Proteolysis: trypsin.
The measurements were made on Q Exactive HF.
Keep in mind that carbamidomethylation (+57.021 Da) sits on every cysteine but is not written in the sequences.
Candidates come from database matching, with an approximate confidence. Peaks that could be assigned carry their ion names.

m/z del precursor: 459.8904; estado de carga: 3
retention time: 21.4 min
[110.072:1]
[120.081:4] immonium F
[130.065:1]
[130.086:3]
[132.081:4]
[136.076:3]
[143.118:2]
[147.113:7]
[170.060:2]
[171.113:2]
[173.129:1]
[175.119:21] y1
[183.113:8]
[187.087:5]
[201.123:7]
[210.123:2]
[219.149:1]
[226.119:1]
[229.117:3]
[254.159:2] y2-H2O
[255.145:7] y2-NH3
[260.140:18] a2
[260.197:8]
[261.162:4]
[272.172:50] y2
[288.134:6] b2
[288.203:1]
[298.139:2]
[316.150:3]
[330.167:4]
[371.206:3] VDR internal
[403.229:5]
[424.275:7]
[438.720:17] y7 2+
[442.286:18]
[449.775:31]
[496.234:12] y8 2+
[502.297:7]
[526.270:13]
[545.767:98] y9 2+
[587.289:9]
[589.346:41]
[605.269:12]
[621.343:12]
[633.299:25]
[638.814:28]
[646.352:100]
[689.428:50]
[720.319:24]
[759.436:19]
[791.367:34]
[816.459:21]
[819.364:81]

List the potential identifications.
TWVDRFDGEPR - confident

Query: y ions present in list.
y1, y2, y7, y8 and y9.